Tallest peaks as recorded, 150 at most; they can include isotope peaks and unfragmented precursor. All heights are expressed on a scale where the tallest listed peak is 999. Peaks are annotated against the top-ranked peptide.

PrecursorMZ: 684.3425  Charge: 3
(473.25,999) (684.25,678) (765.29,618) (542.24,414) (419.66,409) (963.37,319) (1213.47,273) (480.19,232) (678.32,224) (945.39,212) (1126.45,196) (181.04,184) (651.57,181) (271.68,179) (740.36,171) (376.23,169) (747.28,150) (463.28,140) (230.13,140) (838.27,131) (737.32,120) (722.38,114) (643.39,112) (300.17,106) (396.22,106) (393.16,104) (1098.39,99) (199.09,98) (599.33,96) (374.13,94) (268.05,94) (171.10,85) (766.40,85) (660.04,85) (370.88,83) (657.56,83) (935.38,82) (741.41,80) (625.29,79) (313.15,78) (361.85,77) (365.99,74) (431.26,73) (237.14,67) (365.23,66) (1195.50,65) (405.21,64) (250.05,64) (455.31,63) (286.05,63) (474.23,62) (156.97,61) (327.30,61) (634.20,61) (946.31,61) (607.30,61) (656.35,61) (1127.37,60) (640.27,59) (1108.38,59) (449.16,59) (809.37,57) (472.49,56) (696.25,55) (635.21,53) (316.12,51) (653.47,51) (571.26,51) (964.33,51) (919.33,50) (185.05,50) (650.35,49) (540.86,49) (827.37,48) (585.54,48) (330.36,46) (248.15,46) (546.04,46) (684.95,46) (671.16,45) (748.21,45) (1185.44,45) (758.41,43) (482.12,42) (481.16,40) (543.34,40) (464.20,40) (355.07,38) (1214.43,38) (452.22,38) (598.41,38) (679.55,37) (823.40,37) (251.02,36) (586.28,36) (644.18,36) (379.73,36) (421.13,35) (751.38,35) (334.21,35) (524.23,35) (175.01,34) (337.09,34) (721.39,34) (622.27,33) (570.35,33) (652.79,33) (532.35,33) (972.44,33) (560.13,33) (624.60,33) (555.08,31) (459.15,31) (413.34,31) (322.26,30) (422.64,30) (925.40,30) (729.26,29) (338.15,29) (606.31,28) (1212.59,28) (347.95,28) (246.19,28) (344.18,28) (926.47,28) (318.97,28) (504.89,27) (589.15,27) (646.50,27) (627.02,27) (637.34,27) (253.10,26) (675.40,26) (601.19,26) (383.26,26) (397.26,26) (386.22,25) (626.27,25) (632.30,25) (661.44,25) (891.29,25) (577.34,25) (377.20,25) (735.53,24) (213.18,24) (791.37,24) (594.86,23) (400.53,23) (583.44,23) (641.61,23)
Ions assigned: 271.68 [y3-H3PO4++]; 376.23 [y1]; 377.20 [y1 isotope]; 393.16 [b1]; 419.66 [y5++]; 452.22 [a2]; 463.28 [y6++]; 473.25 [y2]; 474.23 [y2 isotope]; 480.19 [b2]; 481.16 [b2 isotope]; 542.24 [y3-H3PO4]; 543.34 [y3-H3PO4 isotope]; 622.27 [y3-H2O]; 640.27 [y3]; 643.39 [y4-H3PO4]; 651.57 [precursor-H3PO4+++]; 678.32 [b4]; 737.32 [a5 or y12-H3PO4++]; 740.36 [y5-H3PO4]; 747.28 [b5-H2O]; 748.21 [b5-H2O isotope]; 765.29 [b5]; 766.40 [b5 isotope]; 827.37 [y6-H3PO4]; 838.27 [y5 or b13++]; 925.40 [y6]; 945.39 [b7-H2O]; 946.31 [b7-H2O isotope]; 963.37 [b7]; 964.33 [b7 isotope]; 1126.45 [b8]; 1127.37 [b8 isotope]; 1213.47 [b9]; 1214.43 [b9 isotope]
Peptide matches: {"(tmt)-YSPTSPTYSPTS(ph)PK(tmt)": "99%"}
Formula: C84[13C]8H142N17[15N]2O31P | Mass error: -0.4 ppm | Explained intensity: 49% | Bond coverage: 10 of 13 | Protein: DNA-directed RNA polymerase II subunit RPB1 (POLR2A, P24928) | Neutral mass: 2050.006 Da | Order not shown by the fragments: P3-T4, P6-T7, P10-T11

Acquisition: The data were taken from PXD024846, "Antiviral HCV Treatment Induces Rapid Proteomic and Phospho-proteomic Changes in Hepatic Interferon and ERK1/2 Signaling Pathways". Species of origin: Homo sapiens. Experimental condition: material: liver biopsy; clinical group: chronic hepatitis C virus infection; treatment: before and after direct-acting antiviral therapy mixed in TMT plex. Data acquired on Orbitrap Fusion. Fragment masses are of low resolution, good to about 0.5 m/z.